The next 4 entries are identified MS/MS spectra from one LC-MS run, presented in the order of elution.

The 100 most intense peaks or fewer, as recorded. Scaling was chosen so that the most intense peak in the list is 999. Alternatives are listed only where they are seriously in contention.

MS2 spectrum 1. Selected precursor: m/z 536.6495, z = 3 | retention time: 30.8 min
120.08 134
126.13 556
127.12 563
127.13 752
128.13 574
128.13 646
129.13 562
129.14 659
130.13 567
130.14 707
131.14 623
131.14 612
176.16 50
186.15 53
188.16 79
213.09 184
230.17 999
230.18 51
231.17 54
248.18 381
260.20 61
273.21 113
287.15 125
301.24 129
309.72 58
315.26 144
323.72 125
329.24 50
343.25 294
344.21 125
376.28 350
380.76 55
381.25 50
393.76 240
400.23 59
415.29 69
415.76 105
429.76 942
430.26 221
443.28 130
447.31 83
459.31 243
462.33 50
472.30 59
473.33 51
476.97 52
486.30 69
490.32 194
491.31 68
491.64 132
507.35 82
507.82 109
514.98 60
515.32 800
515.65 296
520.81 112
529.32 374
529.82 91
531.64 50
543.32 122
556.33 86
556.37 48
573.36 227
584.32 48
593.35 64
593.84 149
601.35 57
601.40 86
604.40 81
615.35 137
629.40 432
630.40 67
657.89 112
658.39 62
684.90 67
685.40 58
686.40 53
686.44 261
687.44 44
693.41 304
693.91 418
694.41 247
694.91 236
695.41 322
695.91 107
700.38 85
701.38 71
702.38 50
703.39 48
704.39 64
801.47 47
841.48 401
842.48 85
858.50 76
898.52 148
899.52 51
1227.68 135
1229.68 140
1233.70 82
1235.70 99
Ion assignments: 120.08 -> Imm-F; 126.13 -> reporter ion; 127.12 -> reporter ion; 127.13 -> reporter ion; 128.13 -> reporter ion; 128.13 -> reporter ion; 129.13 -> reporter ion; 129.14 -> reporter ion; 130.13 -> reporter ion; 130.14 -> reporter ion; 131.14 -> reporter ion; 131.14 -> reporter ion; 230.17 -> intact tag; 231.17 -> intact tag+i; 315.26 -> a1; 323.72 -> b3²⁺; 343.25 -> b1; 376.28 -> y1; 429.76 -> b5²⁺; 430.26 -> b5²⁺+i; 459.31 -> y2-CH4SO; 462.33 -> a2; 486.30 -> b6²⁺; 490.32 -> b2; 515.32 -> prec-CH4SO³⁺; 515.65 -> prec-CH4SO³⁺+i; 543.32 -> b7²⁺; 573.36 -> y3-CH4SO; 629.40 -> b3-NH3; 630.40 -> b3-NH3+i; 686.44 -> y4-CH4SO; 687.44 -> y4-CH4SO+i; 801.47 -> y5-CH4SO; 841.48 -> b5-NH3; 842.48 -> b5-NH3+i; 858.50 -> b5; 898.52 -> y6-CH4SO; 899.52 -> y6-CH4SO+i
Peptide candidates:
- [TMT6plex]-LFRPDLNM[Oxidation]K[TMT6plex], secure, 99%
PTMs: a TMT 6/10/11-plex tag on the N-terminus, oxidation on M8 and a TMT 6/10/11-plex tag on K9
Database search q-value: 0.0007

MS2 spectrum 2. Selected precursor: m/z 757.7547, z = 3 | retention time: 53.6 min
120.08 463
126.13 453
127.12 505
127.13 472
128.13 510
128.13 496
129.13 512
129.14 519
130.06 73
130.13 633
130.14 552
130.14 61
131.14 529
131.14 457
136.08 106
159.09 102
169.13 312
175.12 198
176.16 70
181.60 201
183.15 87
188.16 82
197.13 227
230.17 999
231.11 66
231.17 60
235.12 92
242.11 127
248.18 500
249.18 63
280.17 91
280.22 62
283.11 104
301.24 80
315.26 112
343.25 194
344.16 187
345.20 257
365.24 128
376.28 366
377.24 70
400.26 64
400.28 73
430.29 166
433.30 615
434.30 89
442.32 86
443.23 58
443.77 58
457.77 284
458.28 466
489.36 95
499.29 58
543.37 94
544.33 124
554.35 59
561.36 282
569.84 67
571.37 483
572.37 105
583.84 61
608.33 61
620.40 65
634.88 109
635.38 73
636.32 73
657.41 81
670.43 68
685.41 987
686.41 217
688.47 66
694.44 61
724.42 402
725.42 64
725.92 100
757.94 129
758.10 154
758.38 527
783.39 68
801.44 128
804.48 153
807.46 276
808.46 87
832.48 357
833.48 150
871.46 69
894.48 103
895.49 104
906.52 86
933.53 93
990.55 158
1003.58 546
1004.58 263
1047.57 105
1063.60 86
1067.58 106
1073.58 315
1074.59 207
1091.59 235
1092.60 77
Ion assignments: 120.08 -> Imm-F; 126.13 -> reporter ion; 127.12 -> reporter ion; 127.13 -> reporter ion; 128.13 -> reporter ion; 128.13 -> reporter ion; 129.13 -> reporter ion; 129.14 -> reporter ion; 130.13 -> reporter ion; 130.14 -> reporter ion; 130.14 -> reporter ion; 131.14 -> reporter ion; 131.14 -> reporter ion; 136.08 -> Imm-Y; 169.13 -> PV-CO internal; 197.13 -> PV internal; 230.17 -> intact tag; 231.17 -> intact tag+i; 344.16 -> PVM[Oxidation] internal; 345.20 -> b1; 376.28 -> y1; 430.29 -> a2; 433.30 -> y2; 434.30 -> y2+i; 458.28 -> b2; 543.37 -> a3; 544.33 -> y3-NH3; 561.36 -> y3; 571.37 -> b3; 572.37 -> b3+i; 657.41 -> a4; 685.41 -> b4; 686.41 -> b4+i; 724.42 -> y4; 725.42 -> y4+i; 804.48 -> a5; 807.46 -> y5-CH4SO; 808.46 -> y5-CH4SO+i; 832.48 -> b5; 833.48 -> b5+i; 871.46 -> y5; 906.52 -> y6-CH4SO; 933.53 -> b6; 990.55 -> b7; 1003.58 -> y7-CH4SO; 1004.58 -> y7-CH4SO+i; 1063.60 -> a8; 1067.58 -> y7; 1073.58 -> b8-H2O; 1074.59 -> b8-H2O+i; 1091.59 -> b8; 1092.60 -> b8+i
Peptide candidates:
- [TMT6plex]-DLLNFTGTIPVM[Oxidation]YQGK[TMT6plex], secure, 99%
PTMs: a TMT 6/10/11-plex tag on the N-terminus, oxidation on M12 and a TMT 6/10/11-plex tag on K16
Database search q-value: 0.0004

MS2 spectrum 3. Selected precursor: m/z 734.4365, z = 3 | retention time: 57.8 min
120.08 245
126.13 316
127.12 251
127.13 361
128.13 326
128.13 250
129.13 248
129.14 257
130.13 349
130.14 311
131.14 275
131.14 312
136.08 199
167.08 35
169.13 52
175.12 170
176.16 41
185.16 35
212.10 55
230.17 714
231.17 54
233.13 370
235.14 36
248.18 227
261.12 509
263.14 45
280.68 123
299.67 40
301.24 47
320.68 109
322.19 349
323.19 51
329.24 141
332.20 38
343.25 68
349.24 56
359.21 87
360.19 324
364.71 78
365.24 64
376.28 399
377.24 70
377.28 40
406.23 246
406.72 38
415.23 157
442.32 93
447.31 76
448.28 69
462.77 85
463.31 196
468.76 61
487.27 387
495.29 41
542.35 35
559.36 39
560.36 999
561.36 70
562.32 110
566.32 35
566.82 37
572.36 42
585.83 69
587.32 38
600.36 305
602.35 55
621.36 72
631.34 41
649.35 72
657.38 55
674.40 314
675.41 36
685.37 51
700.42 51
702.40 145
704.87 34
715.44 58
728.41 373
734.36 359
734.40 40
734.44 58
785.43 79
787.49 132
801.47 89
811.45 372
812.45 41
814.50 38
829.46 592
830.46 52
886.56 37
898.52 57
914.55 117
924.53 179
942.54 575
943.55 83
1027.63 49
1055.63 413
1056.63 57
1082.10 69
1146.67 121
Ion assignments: 126.13 -> reporter ion; 127.12 -> reporter ion; 127.13 -> reporter ion; 128.13 -> reporter ion; 128.13 -> reporter ion; 129.13 -> reporter ion; 129.14 -> reporter ion; 130.13 -> reporter ion; 130.14 -> reporter ion; 131.14 -> reporter ion; 131.14 -> reporter ion; 136.08 -> Imm-Y; 212.10 -> NP internal; 230.17 -> intact tag; 231.17 -> intact tag+i; 233.13 -> PY-CO internal; 235.14 -> YV-CO internal; 261.12 -> PY internal; 263.14 -> YV internal; 280.68 -> y3²⁺; 359.21 -> b1; 360.19 -> PYV internal; 376.28 -> y1; 377.28 -> y1+i; 463.31 -> y2; 487.27 -> b2; 542.35 -> y3-H2O; 560.36 -> y3; 561.36 -> y3+i; 572.36 -> a3; 587.32 -> PYVLN internal; 600.36 -> b3; 657.38 -> y4-NH3; 674.40 -> y4; 675.41 -> y4+i; 700.42 -> a4; 728.41 -> b4; 734.44 -> prec³⁺; 787.49 -> y5; 801.47 -> a5; 811.45 -> b5-H2O; 812.45 -> b5-H2O+i; 829.46 -> b5; 830.46 -> b5+i; 886.56 -> y6; 914.55 -> a6; 924.53 -> b6-H2O; 942.54 -> b6; 943.55 -> b6+i; 1027.63 -> a7; 1055.63 -> b7; 1056.63 -> b7+i; 1146.67 -> y8
Peptide candidates:
- [TMT6plex]-EQLQTLIPYVLNPSK[TMT6plex], secure, 99%
PTMs: a TMT 6/10/11-plex tag on the N-terminus and a TMT 6/10/11-plex tag on K15
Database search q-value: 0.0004

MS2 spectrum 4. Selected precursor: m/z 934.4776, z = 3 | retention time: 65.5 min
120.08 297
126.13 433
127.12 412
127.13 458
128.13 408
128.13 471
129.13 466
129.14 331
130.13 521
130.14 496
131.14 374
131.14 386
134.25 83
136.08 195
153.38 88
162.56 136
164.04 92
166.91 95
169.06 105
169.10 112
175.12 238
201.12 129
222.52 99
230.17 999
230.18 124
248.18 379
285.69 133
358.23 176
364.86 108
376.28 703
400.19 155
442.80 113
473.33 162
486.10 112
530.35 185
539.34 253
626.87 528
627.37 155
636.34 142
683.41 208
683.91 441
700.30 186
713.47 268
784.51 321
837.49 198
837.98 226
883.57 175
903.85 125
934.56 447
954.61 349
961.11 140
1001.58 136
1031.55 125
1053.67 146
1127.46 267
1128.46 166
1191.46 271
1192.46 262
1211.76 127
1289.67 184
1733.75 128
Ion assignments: 120.08 -> Imm-F; 126.13 -> reporter ion; 127.12 -> reporter ion; 127.13 -> reporter ion; 128.13 -> reporter ion; 128.13 -> reporter ion; 129.13 -> reporter ion; 129.14 -> reporter ion; 130.13 -> reporter ion; 130.14 -> reporter ion; 131.14 -> reporter ion; 131.14 -> reporter ion; 136.08 -> Imm-Y; 175.12 -> y1; 230.17 -> intact tag; 700.30 -> b3; 713.47 -> y7; 784.51 -> y8; 883.57 -> y9; 954.61 -> y10; 1053.67 -> y11; 1127.46 -> b7-CH4SO; 1191.46 -> b7; 1192.46 -> b7+i; 1211.76 -> y13
Peptide candidates:
- [TMT6plex]-YC[Carbamidomethyl]M[Oxidation]FNDDIQGTASVAVAGILAALR, probable, 90%
PTMs: a TMT 6/10/11-plex tag on the N-terminus, carbamidomethylation on C2 and oxidation on M3
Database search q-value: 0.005
From protein: Malic enzyme (Me3, A0A0G2K4C6)

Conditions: Species sampled: Rattus norvegicus. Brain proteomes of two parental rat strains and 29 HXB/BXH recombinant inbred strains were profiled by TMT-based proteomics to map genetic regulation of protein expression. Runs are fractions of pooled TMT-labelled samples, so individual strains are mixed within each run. Recorded for this sample: material: whole brain. Digestion was done with trypsin. Spectra from Orbitrap Fusion, fragmentation method HCD.